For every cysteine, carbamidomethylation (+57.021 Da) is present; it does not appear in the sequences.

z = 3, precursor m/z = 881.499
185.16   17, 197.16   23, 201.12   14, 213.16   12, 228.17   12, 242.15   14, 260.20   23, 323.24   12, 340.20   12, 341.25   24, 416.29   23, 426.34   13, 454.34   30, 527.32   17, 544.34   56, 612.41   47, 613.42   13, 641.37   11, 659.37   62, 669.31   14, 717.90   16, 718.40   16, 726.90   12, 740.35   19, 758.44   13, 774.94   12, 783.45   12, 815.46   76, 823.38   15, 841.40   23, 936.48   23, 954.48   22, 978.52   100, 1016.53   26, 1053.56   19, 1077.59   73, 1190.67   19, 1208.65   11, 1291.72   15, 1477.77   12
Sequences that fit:
- KVIISAPGGKDVDATIVYGVN[Deamidated]QGVLK - 0.95
Elemental formula: C119H200N30O37
Theoretical neutral mass: 2641.4691 Da
Intensity explained: 76%
Backbone bonds with an ion: 15 of 25
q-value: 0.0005
Measured neutral mass: 2641.475 Da
Stretches of unproven order: K1-V2, S5-A6, P7-V12, D13-A14, G23-V24, L25-K26
Fragment assignments: 185.16 is internal VI-CO; 201.12 is internal IS; 213.16 is internal VI; 228.17 is b2; 260.20 is y2; 323.24 is b3-H2O; 340.20 is internal PGGK; 341.25 is b3; 416.29 is y4; 426.34 is a4; 454.34 is b4; 527.32 is y5-NH3; 544.34 is y5; 612.41 is b6; 659.37 is y6; 717.90 is b15-H2O^2+; 718.40 is b15-H2O^2+ iso1; 726.90 is b15^2+; 758.44 is y7; 774.94 is b16-NH3^2+; 783.45 is b16^2+; 815.46 is y8; 978.52 is y9; 1077.59 is y10; 1190.67 is y11; 1291.72 is y12; 1477.77 is y14

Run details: Protease: trypsin. The peptide ions were fragmented by HCD; the mass spectrometer was Q Exactive Plus.